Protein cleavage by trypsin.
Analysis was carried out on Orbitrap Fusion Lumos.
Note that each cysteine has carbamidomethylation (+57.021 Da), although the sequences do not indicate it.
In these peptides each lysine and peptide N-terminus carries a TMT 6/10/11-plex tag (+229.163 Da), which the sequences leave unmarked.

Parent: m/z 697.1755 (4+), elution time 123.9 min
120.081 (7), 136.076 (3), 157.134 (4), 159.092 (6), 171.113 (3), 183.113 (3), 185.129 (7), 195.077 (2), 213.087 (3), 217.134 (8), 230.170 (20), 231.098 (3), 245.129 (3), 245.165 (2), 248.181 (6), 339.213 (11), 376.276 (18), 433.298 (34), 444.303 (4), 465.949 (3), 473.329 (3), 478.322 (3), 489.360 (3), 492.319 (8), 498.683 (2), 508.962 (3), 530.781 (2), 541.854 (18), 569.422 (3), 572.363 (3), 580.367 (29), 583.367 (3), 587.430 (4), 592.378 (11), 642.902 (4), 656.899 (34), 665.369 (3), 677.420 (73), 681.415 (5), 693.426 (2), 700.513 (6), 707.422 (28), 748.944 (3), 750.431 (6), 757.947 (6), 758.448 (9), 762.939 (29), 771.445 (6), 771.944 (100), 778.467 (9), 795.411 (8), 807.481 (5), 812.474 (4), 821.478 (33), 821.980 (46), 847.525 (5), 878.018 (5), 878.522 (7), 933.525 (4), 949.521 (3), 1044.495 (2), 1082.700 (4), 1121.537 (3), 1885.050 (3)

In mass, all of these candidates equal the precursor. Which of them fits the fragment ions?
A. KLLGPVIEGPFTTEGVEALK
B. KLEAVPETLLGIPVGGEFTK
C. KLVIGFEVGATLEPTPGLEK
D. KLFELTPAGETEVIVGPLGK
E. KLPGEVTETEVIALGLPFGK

The answer is E. Matched b and y ions stand at 4 for A, 3 for B, 3 for C, 4 for D and 17 for E.

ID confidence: 0.99
What each peak is: 120.081: Imm-F | 157.134: int. IA-CO | 171.113: int. LG | 185.129: int. IA | 213.087: int. TE-H2O | 217.134: int. PF-CO | 230.170: intact tag | 231.098: int. TE | 245.129: int. PF | 339.213: y4++ | 376.276: y1+ | 433.298: y2+ | 492.319: b5++ | 541.854: b6++ | 580.367: y3+ | 583.367: b7-H2O++ | 587.430: b1+ | 592.378: b7++ | 656.899: b8++ | 677.420: y4+ | 700.513: b2+ | 707.422: b9++ | 762.939: b10-H2O++ | 771.944: b10++ | 812.474: b11-H2O++ | 821.478: b11++ | 821.980: b11++ isotope | 847.525: y6+ | 878.018: b12++ | 878.522: b12++ isotope | 1082.700: b6+